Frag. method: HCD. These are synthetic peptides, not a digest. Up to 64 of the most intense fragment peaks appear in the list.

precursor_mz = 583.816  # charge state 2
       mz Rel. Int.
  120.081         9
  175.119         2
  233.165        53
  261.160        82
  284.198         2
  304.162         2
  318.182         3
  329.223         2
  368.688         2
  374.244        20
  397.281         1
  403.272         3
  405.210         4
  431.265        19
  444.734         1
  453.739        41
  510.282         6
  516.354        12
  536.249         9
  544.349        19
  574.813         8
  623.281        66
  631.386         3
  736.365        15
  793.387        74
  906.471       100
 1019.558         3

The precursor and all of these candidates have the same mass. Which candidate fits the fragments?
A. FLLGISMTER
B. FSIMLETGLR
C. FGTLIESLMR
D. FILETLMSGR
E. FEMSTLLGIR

(A)

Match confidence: 0.99
Peak identities:
120.081 F immonium
175.119 y1
233.165 a2
261.160 b2
284.198 LLG internal
304.162 y2
368.688 y6^2+
374.244 b3
397.281 LLGI internal
403.272 a4
405.210 y3
431.265 b4
444.734 y8-H2O^2+
453.739 y8^2+
510.282 y9^2+
516.354 a5
536.249 y4
544.349 b5
574.813 p-H2O^2+
623.281 y5
631.386 b6
736.365 y6
793.387 y7
906.471 y8
1019.558 y9